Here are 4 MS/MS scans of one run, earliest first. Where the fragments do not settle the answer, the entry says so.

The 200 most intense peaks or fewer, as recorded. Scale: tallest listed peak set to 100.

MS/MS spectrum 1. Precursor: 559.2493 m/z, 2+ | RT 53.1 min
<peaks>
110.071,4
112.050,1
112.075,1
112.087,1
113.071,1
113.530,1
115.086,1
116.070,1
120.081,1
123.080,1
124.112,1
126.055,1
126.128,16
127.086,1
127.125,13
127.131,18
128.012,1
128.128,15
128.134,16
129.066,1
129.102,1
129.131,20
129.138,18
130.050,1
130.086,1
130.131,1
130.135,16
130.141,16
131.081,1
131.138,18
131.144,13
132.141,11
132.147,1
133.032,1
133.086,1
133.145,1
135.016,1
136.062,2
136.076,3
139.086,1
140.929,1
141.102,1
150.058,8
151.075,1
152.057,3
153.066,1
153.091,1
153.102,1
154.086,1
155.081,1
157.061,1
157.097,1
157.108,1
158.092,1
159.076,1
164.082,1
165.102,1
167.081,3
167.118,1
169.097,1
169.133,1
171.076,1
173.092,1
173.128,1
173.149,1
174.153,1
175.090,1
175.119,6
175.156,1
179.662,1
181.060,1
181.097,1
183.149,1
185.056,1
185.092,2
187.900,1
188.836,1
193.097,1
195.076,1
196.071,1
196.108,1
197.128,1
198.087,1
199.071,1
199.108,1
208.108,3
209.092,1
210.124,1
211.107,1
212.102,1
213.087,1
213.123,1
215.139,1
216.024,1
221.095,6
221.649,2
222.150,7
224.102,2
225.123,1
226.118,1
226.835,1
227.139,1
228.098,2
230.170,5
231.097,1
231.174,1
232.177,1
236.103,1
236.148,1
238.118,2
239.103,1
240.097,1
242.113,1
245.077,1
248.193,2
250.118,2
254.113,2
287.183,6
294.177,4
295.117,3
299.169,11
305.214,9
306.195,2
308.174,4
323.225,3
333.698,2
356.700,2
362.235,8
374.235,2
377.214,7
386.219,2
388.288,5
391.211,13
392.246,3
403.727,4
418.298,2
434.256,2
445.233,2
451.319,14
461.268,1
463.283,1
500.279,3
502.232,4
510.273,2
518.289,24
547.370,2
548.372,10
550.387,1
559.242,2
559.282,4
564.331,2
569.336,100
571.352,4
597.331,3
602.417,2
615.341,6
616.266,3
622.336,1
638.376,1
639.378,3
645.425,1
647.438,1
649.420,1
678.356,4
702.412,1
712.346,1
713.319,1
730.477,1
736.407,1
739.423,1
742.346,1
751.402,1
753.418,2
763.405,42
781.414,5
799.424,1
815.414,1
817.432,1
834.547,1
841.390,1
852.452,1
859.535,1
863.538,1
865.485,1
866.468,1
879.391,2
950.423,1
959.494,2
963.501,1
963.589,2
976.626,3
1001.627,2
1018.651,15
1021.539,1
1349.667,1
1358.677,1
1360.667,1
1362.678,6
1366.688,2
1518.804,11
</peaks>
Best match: [+304.2071]-GSS[+79.9663]PPSAM (confidence 0.70); [+304.2071]-GS[+79.9663]SPPSAM (confidence 0.05)
Localization is not certain.
Labelled peaks, taking the likeliest candidate: 518.289 is b3-H3PO4 | 129.131 is reporter ion | 129.138 is reporter ion | 127.131 is reporter ion | 131.138 is reporter ion | 128.134 is reporter ion | 130.141 is reporter ion | 130.135 is reporter ion | 126.128 is reporter ion | 128.128 is reporter ion | 131.144 is reporter ion | 127.125 is reporter ion | 132.141 is reporter ion | 305.214 is intact tag | 150.058 is y1 | 362.235 is b1 | 221.095 is y2 | 615.341 is b4-H3PO4 | 502.232 is y5 | 616.266 is b3 | 879.391 is b6-H2O | 799.424 is b6-H3PO4 | 130.131 is reporter ion | 713.319 is b4 | 950.423 is b7-H2O | 132.147 is reporter ion | 133.145 is reporter ion

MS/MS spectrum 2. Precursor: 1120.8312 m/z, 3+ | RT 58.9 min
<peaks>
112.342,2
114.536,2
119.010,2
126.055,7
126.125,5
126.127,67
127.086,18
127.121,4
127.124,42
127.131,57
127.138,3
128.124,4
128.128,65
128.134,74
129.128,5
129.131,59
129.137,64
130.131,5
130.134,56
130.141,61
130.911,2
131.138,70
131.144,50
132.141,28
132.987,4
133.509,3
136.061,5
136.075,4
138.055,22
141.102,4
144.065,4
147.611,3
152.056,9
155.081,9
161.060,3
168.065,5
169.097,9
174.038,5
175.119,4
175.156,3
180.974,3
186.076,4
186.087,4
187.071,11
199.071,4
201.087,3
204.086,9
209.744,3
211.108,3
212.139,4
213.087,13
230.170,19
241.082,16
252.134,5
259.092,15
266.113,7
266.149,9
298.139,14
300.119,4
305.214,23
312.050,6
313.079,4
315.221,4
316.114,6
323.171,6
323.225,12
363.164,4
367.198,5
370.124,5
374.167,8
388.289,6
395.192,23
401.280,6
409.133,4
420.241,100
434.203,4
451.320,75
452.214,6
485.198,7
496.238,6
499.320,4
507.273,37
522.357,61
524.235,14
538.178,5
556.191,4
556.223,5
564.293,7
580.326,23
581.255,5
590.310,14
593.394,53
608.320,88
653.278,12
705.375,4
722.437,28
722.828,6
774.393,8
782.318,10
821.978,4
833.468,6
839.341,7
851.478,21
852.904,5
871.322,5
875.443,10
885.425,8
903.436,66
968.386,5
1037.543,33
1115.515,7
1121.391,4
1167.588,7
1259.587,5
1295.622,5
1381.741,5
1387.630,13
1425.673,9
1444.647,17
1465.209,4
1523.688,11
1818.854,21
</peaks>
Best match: [+304.2071]-N[+0.9840]S[+79.9663]TPSEPDSGQGPPAEEEEGEEEAAK[+304.2071] (confidence 0.90)
Backbone bonds with an ion: 10 of 25
Organism: Mus musculus
Labelled peaks: 420.241 is b1 | 451.320 is y1 | 128.134 is reporter ion | 131.138 is reporter ion | 126.127 is reporter ion | 903.436 is b6-H3PO4 | 128.128 is reporter ion | 129.137 is reporter ion | 130.141 is reporter ion | 522.357 is y2 | 129.131 is reporter ion | 127.131 is reporter ion | 130.134 is reporter ion | 593.394 is y3 | 131.144 is reporter ion | 127.124 is reporter ion | 1037.543 is y7 | 132.141 is reporter ion | 722.437 is y4 | 395.192 is int(PPAE) | 305.214 is intact tag | 851.478 is y5 | 1818.854 is y14 | 127.086 is int(GP-CO) | 1444.647 is b12-H3PO4 | 241.082 is int(EE-H2O) | 259.092 is int(EE) | 590.310 is b3-H3PO4 | 524.235 is int(PPAEE) | 298.139 is int(PAE) | 213.087 is int(PD) | 1387.630 is y24++ | 653.278 is int(PPAEEE) | 187.071 is int(EG) | 155.081 is int(GP) | 266.149 is int(PPA) | 169.097 is int(PA) | 774.393 is b5-H3PO4 | 485.198 is int(PDSGQ) | 1115.515 is b8-H3PO4 | 316.114 is int(EEG) | 323.171 is int(GPPA) | 833.468 is y5-H2O | 1295.622 is y9 | 126.125 is reporter ion | 556.223 is int(PAEEE) | 130.131 is reporter ion | 252.134 is int(GPP) | 129.128 is reporter ion | 128.124 is reporter ion | 300.119 is int(PDS) | 127.121 is reporter ion | 141.102 is int(PA-CO) | 186.087 is int(GQ) | 201.087 is int(AE) | 127.138 is reporter ion

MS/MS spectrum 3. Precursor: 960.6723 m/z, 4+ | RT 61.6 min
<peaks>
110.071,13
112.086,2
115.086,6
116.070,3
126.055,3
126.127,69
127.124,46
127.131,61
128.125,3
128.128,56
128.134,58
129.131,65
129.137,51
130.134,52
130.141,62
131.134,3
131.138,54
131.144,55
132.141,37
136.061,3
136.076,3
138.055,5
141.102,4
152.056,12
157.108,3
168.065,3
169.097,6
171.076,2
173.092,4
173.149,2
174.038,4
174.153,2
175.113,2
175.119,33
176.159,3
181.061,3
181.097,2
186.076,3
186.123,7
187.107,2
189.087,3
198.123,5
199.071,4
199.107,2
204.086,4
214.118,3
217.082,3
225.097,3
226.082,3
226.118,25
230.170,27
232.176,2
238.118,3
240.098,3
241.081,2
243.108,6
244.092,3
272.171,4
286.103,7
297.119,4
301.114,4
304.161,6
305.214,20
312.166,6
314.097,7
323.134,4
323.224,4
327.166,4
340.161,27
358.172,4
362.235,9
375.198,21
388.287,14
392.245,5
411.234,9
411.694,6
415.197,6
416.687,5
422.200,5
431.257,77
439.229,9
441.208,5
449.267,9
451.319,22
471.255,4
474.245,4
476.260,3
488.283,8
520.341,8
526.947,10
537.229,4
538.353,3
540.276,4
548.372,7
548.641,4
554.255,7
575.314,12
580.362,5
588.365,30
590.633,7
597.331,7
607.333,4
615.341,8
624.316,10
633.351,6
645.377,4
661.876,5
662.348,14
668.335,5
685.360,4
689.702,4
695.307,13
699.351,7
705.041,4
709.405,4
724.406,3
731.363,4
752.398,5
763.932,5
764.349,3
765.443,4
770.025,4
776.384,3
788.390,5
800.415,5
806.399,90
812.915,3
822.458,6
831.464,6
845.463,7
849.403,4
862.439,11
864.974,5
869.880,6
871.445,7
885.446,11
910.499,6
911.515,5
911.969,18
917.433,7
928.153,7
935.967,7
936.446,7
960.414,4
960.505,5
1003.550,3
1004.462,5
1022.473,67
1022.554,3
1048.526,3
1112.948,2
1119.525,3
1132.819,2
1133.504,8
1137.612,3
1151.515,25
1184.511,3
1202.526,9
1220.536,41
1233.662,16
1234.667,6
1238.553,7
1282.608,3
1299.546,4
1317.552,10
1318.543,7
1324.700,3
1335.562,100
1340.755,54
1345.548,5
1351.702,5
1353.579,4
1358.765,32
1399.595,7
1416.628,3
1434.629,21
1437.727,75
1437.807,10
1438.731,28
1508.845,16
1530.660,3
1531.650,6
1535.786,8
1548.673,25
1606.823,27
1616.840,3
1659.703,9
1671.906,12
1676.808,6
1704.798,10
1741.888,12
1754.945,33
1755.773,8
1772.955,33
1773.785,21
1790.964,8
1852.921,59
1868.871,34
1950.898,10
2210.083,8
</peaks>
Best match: [+304.2071]-GSPSHS[+79.9663]K[+304.2071]S[+79.9663]PAYTPQNVDS[+79.9663]ESESGSSIAER (confidence 0.40); [+304.2071]-GSPSHSK[+304.2071]S[+79.9663]PAY[+79.9663]TPQNVDS[+79.9663]ESESGSSIAER (confidence 0.40); [+304.2071]-GSPSHS[+79.9663]K[+304.2071]SPAY[+79.9663]TPQNVDS[+79.9663]ESESGSSIAER (confidence 0.15)
Localization is not certain.
Organism: Mus musculus
Labelled peaks, taking the likeliest candidate: 1335.562 is y13-H3PO4 | 806.399 is y8 | 431.257 is b2-H2O | 126.127 is reporter ion | 1022.473 is y10 | 129.131 is reporter ion | 130.141 is reporter ion | 127.131 is reporter ion | 128.134 is reporter ion | 128.128 is reporter ion | 131.144 is reporter ion | 131.138 is reporter ion | 130.134 is reporter ion | 129.137 is reporter ion | 127.124 is reporter ion | 1220.536 is y12-H3PO4 | 132.141 is reporter ion | 175.119 is y1 | 340.161 is int(PQN) | 1606.823 is b10-H3PO4 | 1548.673 is y15-H3PO4 | 1151.515 is y11 | 226.118 is int(PQ) | 1773.785 is y17-H3PO4 | 1434.629 is y14-H3PO4 | 375.198 is y3 | 305.214 is intact tag | 662.348 is y6 | 110.071 is H immonium | 575.314 is y5 | 885.446 is b11-H3PO4++ | 1704.798 is b10 | 1950.898 is b12-H2O | 449.267 is b2 | 362.235 is b1 | 439.229 is int(PQNV) | 1133.504 is y11-H2O | 488.283 is y4 | 615.341 is b4-H2O | 2210.083 is b15-H3PO4 | 1535.786 is b9-H3PO4 | 917.433 is y9-H2O | 554.255 is int(PQNVD) | 935.967 is b12-H3PO4++ | 186.123 is int(NV-CO) | 304.161 is y2 | 633.351 is b4 | 169.097 is int(PA) | 243.108 is int(QN) | 1676.808 is a10 | 1004.462 is y10-H2O | 752.398 is b5-H2O | 1351.702 is b7-H2O | 198.123 is int(PQ-CO) | 441.208 is int(TPQN) | 788.390 is y8-H2O | 770.025 is b15+++ | 199.071 is int(ES-H2O) | 327.166 is int(TPQ) | 358.172 is y3-NH3 | 141.102 is int(PA-CO) | 471.255 is y4-NH3 | 685.360 is b7++ | 1048.526 is b14-H3PO4++ | 214.118 is int(NV) | 131.134 is reporter ion | 128.125 is reporter ion | 136.076 is Y immonium | 225.097 is int(SH) | 189.087 is int(ES-CO) | 217.082 is int(ES) | 157.108 is y1-H2O | 199.107 is int(TP) | 181.097 is int(TP-H2O) | 112.086 is R-NH3 immonium

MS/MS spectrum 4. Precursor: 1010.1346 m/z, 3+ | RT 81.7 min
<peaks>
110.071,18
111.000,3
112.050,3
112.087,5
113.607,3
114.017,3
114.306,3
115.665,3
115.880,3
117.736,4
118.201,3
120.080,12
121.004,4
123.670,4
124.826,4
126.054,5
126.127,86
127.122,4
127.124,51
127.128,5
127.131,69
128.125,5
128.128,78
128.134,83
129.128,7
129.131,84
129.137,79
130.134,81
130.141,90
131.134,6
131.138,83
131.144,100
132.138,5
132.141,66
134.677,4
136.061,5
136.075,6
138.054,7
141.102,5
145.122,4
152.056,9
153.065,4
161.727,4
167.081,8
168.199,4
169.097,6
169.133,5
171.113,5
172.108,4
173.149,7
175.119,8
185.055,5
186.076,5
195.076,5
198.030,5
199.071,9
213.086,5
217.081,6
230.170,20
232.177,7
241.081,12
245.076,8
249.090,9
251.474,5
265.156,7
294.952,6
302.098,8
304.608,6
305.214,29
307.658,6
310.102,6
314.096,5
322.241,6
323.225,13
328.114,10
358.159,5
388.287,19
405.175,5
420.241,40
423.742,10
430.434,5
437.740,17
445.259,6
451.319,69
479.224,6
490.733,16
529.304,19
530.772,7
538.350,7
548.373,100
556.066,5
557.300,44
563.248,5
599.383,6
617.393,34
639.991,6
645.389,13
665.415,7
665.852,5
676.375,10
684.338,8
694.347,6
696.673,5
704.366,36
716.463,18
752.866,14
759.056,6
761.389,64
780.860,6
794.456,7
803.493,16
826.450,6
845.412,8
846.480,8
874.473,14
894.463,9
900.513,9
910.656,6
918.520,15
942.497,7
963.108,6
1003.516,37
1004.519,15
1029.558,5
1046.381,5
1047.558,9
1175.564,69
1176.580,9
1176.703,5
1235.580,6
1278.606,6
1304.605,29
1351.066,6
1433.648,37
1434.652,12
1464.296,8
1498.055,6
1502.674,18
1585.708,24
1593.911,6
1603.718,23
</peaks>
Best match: [+304.2071]-DHFGLEGDEESTM[+15.9949]LEDSVS[+79.9663]PK[+304.2071] as its M+2 isotope (confidence 0.99)
Backbone bonds with an ion: 12 of 20
Organism: Mus musculus
Labelled peaks: 131.144 is reporter ion | 548.373 is y2 | 130.141 is reporter ion | 126.127 is reporter ion | 129.131 is reporter ion | 131.138 is reporter ion | 128.134 is reporter ion | 130.134 is reporter ion | 129.137 is reporter ion | 128.128 is reporter ion | 451.319 is y1 | 127.131 is reporter ion | 1175.564 is b8 | 132.141 is reporter ion | 761.389 is b4 | 127.124 is reporter ion | 557.300 is b2 | 420.241 is b1 | 1003.516 is b6 | 1433.648 is b10 | 704.366 is b3 | 617.393 is y3-H3PO4 | 305.214 is intact tag | 1304.605 is b9 | 1603.718 is b12-H2O | 529.304 is a2 | 716.463 is y4-H3PO4 | 1502.674 is b11-H2O | 110.071 is H immonium | 437.740 is b5++ | 803.493 is y5-H3PO4 | 1004.519 is b6 iso1 | 918.520 is y6-H3PO4 | 874.473 is b5 | 120.080 is F immonium | 1434.652 is b10 iso1 | 676.375 is a3 | 1047.558 is y7-H3PO4 | 199.071 is int(ES-H2O) | 249.090 is int(TM[+15.9949]) | 245.076 is int(DE) | 846.480 is a5 | 302.098 is int(EGD) | 129.128 is reporter ion | 530.772 is b7++ | 217.081 is int(ES) | 131.134 is reporter ion | 171.113 is int(GL) | 358.159 is int(LED) | 132.138 is reporter ion | 128.125 is reporter ion | 127.128 is reporter ion | 127.122 is reporter ion

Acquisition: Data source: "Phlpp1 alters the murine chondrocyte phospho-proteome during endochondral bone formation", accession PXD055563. The sample under study is from Mus musculus. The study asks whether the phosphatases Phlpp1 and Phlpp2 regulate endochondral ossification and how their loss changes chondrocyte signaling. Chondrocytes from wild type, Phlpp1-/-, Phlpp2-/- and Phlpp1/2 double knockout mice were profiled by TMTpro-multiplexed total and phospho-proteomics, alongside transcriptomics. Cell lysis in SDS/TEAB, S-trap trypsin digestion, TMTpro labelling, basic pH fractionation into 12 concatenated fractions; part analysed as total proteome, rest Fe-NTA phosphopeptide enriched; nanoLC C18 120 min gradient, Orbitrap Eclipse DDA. Sample conditions: material: chondrocytes; extract: phosphopeptide enriched (Fe-NTA); fraction: 08. Proteins were digested with trypsin.